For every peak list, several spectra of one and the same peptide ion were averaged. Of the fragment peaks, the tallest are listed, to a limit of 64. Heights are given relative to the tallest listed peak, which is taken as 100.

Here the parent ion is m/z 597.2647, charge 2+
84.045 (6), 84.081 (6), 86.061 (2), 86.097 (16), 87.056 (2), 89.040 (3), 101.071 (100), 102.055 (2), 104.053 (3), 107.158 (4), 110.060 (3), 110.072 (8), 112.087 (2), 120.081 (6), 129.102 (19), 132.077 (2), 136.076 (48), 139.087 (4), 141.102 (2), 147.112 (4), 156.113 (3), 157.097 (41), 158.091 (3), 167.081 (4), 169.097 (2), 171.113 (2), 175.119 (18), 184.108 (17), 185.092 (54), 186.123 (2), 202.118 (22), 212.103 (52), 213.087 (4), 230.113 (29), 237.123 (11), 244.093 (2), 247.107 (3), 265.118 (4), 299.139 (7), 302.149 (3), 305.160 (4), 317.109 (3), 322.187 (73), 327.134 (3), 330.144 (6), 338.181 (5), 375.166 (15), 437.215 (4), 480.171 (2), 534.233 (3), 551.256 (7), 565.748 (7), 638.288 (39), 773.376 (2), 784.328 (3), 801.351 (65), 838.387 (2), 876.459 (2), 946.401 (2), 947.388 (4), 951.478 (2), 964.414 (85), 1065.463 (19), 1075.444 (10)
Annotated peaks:
Imm-N 87.056
a1+ 101.071
Imm-R-NH3 112.087
Imm-F 120.081
Imm-Y 136.076
y1-NH3+ 158.091
y1+ 175.119
a2+ 202.118
b2-H2O+ 212.103
b2+ 230.113
int TY-CO 237.123
int TY-H2O 247.107
int TY 265.118
int YY-CO 299.139
y2-NH3+ 305.160
int SND 317.109
y2+ 322.187
int YY 327.134
b3-H2O+ 375.166
y3+ 437.215
int YSND 480.171
y4-NH3+ 534.233
y4+ 551.256
y5+ 638.288
y6-NH3+ 784.328
y6+ 801.351
y7-H2O+ 946.401
y7-NH3+ 947.388
y7+ 964.414
y8+ 1065.463
Assignment: (cam)-ATYYSNDFR
Posterior probability: 99%
Modified residues: carbamidomethylation on the N-terminus | Chemical formula: C53H72N14O18 | Intensity explained: 72% | Cleavages seen: 8 of 8 | Protein match: Elongation factor P (efp, P0A6N4) | Order taken from the database: none

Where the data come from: Sampled organism(s): Escherichia coli. Fragmentation technique: HCD.